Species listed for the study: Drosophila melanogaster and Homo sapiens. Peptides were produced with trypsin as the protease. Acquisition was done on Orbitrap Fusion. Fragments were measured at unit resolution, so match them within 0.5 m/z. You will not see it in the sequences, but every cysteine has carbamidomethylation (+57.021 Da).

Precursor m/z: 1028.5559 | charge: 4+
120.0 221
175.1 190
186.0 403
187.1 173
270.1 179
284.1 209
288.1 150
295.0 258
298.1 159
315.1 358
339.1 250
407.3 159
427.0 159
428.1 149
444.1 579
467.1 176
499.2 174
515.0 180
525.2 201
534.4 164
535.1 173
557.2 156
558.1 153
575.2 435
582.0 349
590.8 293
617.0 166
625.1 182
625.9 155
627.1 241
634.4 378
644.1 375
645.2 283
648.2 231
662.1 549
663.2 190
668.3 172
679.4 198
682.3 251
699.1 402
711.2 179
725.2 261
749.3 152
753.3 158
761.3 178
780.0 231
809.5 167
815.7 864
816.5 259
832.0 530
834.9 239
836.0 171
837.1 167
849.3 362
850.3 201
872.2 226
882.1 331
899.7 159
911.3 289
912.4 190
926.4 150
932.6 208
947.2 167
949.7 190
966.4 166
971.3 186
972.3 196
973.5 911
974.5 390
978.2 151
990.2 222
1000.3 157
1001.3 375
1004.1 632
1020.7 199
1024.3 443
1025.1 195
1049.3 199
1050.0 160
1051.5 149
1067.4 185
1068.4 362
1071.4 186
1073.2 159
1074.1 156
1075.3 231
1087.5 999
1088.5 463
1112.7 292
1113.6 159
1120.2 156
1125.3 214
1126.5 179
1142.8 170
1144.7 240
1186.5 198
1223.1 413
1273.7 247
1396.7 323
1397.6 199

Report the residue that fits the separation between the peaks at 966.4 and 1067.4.
gap=101.0; residue=threonine (T); residue mass=101.0

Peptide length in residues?
37 residues.

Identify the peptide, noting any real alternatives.
- VPLQQISAETLSISVTPSIFHTVPQGVHMQDIQQLLR, near certain, 99%

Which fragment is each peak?
* 175.1 = y1+
* 288.1 = y2+
* 1144.7 = y9+
* 832.0 = y14++
* 1223.1 = y21++
* 815.7 = y21+++
* 849.3 = y22+++
* 679.4 = b6+
* 966.4 = b9+
* 1067.4 = b10+
* 1125.3 = b21++
* 749.3 = b7-NH3+
* 1024.3 = precursor-H2O++++
* 120.0 = immonium F